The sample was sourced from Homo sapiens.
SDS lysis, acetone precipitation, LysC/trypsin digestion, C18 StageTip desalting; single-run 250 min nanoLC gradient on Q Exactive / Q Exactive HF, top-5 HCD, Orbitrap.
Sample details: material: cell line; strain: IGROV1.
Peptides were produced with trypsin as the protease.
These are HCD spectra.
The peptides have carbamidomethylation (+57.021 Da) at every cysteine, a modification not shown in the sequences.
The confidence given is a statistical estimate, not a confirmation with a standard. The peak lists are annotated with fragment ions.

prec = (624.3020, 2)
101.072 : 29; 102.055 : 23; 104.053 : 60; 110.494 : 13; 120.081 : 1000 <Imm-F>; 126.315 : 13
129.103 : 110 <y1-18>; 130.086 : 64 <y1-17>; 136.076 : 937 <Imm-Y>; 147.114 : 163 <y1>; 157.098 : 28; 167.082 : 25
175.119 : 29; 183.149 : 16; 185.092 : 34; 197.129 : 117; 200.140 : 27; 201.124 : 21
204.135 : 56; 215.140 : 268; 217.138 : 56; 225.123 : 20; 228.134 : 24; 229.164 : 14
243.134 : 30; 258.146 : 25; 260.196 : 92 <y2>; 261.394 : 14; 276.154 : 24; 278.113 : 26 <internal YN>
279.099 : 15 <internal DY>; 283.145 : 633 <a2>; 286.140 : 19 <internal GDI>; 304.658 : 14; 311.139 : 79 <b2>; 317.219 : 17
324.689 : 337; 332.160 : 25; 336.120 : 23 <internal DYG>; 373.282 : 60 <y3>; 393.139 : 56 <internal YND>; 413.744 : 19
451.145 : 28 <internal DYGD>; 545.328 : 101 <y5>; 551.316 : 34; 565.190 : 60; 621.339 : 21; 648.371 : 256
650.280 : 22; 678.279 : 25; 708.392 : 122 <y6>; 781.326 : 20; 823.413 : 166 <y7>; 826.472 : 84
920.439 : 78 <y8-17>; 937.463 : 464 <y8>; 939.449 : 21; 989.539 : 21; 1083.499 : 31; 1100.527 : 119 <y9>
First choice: FYNDYGDIIK
Match confidence: very high
Chemical formula: C59H82N12O18
Mass error: +2.0 ppm
Bonds covered: 8 of 9
Source protein: Cohesin subunit SA-3 (STAG3, Q9UJ98)
Position in protein: 901-910
Neutral mass: 1246.589 Da
Stretches of unproven order: G6-D7